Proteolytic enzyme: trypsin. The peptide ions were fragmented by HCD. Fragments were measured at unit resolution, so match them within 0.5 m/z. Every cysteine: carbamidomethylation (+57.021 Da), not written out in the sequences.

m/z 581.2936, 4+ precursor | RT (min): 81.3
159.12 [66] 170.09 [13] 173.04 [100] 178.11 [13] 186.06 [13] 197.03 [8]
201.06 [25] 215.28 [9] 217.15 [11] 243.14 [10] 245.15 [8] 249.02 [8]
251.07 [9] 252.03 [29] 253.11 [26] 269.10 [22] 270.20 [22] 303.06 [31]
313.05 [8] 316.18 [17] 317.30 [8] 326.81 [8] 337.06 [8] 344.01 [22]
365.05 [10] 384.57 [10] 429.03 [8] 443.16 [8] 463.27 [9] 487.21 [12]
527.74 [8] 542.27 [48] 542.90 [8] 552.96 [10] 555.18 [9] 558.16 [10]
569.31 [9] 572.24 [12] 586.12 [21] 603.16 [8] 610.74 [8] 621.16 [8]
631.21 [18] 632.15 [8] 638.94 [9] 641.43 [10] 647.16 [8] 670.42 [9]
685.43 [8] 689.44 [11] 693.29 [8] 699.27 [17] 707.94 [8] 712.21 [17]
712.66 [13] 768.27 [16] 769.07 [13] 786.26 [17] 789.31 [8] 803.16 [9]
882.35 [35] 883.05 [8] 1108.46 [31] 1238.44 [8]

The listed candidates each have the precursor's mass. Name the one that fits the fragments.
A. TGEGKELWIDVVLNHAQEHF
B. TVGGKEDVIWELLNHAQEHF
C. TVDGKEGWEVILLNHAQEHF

B fits best. The number of matched b and y ions is 8 for A, 19 for B and 12 for C.

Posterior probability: 99%
Identified fragments:
159.12	W immonium
173.04	a2
201.06	b2
303.06	y2
316.18	y5++
344.01	b7++
443.16	b5
555.18	b6-NH3 or y9++
572.24	b6
631.21	y5
632.15	y5 isotope
707.94	y18+++
768.27	y6
786.26	b8
882.35	y7
1108.46	y9